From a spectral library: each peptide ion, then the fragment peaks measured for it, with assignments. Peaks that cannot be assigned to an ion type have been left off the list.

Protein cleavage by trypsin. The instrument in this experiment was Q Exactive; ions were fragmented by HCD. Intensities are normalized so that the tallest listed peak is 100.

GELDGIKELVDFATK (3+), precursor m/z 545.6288
120.0810(24.9) "imm(F)"
129.1023(78.5) "y1-H2O"
130.0863(13.5) "y1-NH3"
147.1127(24.5) "y1"
159.0764(100.0) "a2"
187.0713(86.8) "b2"
201.1233(7.7) "int. LD-CO"
215.1389(5.2) "int. EL-CO"
219.1127(3.6) "int. FA"
229.1182(12.4) "int. LD"
230.1499(11.0) "y2-H2O"
235.1076(8.6) "int. DF-CO"
240.1343(7.3) "int. KE-H2O"
243.1338(3.6) "int. EL"
248.1604(46.2) "y2"
258.1448(7.8) "int. KE"
263.1025(8.7) "int. DF"
286.1395(28.5) "int. LDG"
300.1551(6.3) "b3"
301.1866(3.4) "y3-H2O"
319.1975(21.8) "y3"
334.1394(6.8) "int. DFA"
353.2181(8.2) "int. IKE-H2O"
362.1708(3.5) "int. VDF"
371.2286(16.0) "int. IKE"
397.1715(3.5) "b4-H2O"
399.2240(5.8) "int. LDGI"
428.2501(6.1) "int. GIKE"
466.2661(35.8) "y4"
470.2975(3.8) "int. KELV"
525.7955(21.5) "y9++"
581.2929(43.1) "y5"
610.8477(18.5) "y11++"
659.3571(4.8) "y12-H2O++"
659.8551(6.2) "y12-H2O++ iso1"
668.3611(27.1) "y12++"
680.3610(28.3) "y6"
715.8981(5.5) "y13-H2O++"
724.9029(29.0) "y13++"
793.4449(23.0) "y7"
842.4250(12.3) "b8"
904.4763(8.3) "y8-H2O"
922.4876(32.6) "y8"
955.5091(7.5) "b9"
1050.5828(21.3) "y9"
Confidence: 99%

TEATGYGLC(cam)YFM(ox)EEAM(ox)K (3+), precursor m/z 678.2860
147.1129(23.3) "y1"
203.1027(89.2) "a2"
231.0976(100.0) "b2"
278.1131(11.4) "int. GYG"
294.1481(29.4) "y2"
301.1868(18.0) "y3-CH4SO"
302.1349(23.3) "b3"
331.1436(12.0) "int. GLC(cam)"
365.1848(40.1) "y3"
494.2290(21.9) "y4"
559.2744(18.8) "y5-CH4SO"
605.2585(15.6) "b6-H2O"
623.2708(45.6) "b6"
662.2785(34.0) "b7-H2O"
680.2878(23.5) "b7"
706.3076(49.7) "y6-CH4SO"
770.3055(44.4) "y6"
775.3630(16.1) "b8-H2O"
853.3762(55.8) "y7-CH4SO"
917.3741(50.2) "y7"
1016.4407(39.1) "y8-CH4SO"
1080.4371(35.8) "y8"
1176.4701(26.1) "y9-CH4SO"
1240.4690(19.3) "y9"
Confidence: 99%

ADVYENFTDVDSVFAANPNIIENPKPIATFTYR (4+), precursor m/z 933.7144
258.1447(5.1) "a3"
262.1183(5.0) "int. NF"
286.1396(29.9) "b3"
290.1496(4.8) "int. FAA"
293.1132(8.3) "int. YE"
325.1869(24.5) "int. PNI"
404.1942(5.3) "int. FAAN"
407.1556(5.8) "int. YEN"
421.2075(6.3) "a4"
422.2036(4.5) "y3-NH3"
438.2712(7.1) "int. PNII"
439.2300(9.5) "y3"
449.2032(8.6) "b4"
478.1938(4.7) "int. NFTD"
567.3137(6.8) "int. PNIIE"
578.2454(13.4) "b5"
586.2982(4.6) "y4"
625.3445(6.7) "y16+++"
675.2605(5.6) "b6-NH3"
681.3550(7.9) "int. PNIIEN"
687.3439(4.8) "y5"
692.2878(10.3) "b6"
718.8787(4.4) "y12++"
775.4217(12.0) "y13++"
822.3320(7.3) "b7-NH3"
831.9671(5.1) "y14++"
832.4655(7.1) "y14++ iso1"
839.3572(11.1) "b7"
888.9846(5.9) "y15++"
889.4859(8.6) "y15++ iso1"
929.0046(5.8) "y16-NH3++"
937.5126(100.0) "y16++"
968.5200(57.7) "y8"
986.0228(4.8) "y17-NH3++"
994.5350(32.4) "y17++"
1030.0522(33.1) "y18++"
1055.4305(12.1) "b9"
1065.5717(24.3) "y19++"
1137.4767(5.5) "b10-NH3"
1139.1050(33.5) "y20++"
1154.4973(13.0) "b10"
1193.6676(43.2) "y10"
1269.5200(4.4) "b11"
1307.7107(21.9) "y11"
1338.5490(14.5) "b12-H2O"
1356.5588(7.3) "b12"
1436.7529(23.2) "y12"
1438.6104(4.9) "b13-NH3"
1549.8367(21.2) "y13"
1874.0145(6.2) "y16"
Confidence: 99%